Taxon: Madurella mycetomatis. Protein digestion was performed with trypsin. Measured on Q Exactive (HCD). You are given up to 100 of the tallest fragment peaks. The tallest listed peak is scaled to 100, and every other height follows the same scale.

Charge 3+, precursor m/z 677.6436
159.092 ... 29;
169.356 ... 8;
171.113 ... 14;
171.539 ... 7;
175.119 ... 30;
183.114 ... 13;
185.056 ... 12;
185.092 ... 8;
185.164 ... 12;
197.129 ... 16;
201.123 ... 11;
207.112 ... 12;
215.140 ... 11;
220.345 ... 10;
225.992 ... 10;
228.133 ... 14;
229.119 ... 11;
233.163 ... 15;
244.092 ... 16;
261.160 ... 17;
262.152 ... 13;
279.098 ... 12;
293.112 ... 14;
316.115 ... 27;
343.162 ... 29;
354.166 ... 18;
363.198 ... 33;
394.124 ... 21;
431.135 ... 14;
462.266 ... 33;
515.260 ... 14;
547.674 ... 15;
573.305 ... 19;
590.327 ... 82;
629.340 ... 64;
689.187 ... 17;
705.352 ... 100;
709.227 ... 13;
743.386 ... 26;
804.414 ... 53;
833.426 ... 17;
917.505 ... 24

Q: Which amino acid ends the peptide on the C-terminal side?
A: Arginine, written R.

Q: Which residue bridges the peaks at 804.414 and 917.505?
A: The gap amounts to 113.091; the matching residue is leucine or isoleucine (L/I) at residue mass 113.084.

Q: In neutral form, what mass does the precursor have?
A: First m/z − 1.00728, then × 3: 2029.909 Da.

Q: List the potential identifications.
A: IDYDDEAYEIVDQVTSR
Probability: 0.99

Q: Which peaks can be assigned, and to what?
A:
705.352	y6
590.327	y5
804.414	y7
363.198	y3
462.266	y4
175.119	y1
343.162	int VDQ
316.115	int DEA
917.505	y8
394.124	int DYD
573.305	y5-NH3
244.092	int DQ
293.112	int YE
515.260	y9-NH3²⁺
228.133	int QV
262.152	y2
279.098	int DY
201.123	a2
229.119	b2

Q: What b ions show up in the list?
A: b2.

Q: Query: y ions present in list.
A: y1, y2, y3, y4, y5, y6, y7 and y8.

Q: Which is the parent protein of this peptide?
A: DUF8035 domain-containing protein (MMYC01_206524, A0A175W0A6), residues 276 to 292.